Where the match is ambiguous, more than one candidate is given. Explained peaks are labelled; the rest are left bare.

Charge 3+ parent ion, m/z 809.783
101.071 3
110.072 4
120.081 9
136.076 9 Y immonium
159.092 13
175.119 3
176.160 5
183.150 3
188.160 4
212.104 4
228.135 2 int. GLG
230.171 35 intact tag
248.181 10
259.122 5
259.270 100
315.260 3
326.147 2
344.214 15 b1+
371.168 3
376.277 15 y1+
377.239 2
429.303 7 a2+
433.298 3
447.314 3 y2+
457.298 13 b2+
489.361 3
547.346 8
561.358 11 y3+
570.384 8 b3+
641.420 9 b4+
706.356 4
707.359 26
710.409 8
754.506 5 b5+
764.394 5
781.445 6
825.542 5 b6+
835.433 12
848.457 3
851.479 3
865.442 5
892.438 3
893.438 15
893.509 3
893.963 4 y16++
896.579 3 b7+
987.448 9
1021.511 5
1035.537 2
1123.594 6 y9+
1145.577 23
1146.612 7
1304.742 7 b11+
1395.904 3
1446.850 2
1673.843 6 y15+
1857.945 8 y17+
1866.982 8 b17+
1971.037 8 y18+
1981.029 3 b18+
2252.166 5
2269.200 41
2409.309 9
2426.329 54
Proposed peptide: [TMT6plex]-NIIALAAGITDGLGYGDNAK[TMT6plex] with a sodium ion in place of a proton (+21.982 Da); the site is not settled (0.90)
Source protein: Glycerol-3-phosphate dehydrogenase [NAD(P)+] (gpsA, P46919)
Protein's organism: Bacillus subtilis

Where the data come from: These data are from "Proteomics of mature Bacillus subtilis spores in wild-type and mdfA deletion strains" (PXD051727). The origin of the sample is Bacillus subtilis PY79. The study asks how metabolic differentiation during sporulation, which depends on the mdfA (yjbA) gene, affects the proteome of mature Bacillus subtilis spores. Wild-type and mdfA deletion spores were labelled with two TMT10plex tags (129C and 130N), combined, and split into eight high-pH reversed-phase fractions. Sample conditions: strain: PY79; material: mature spores; extract: high pH reversed-phase peptide fraction; fraction: 6. Digest: trypsin. The mass spectrometer used for acquisition was Orbitrap Fusion.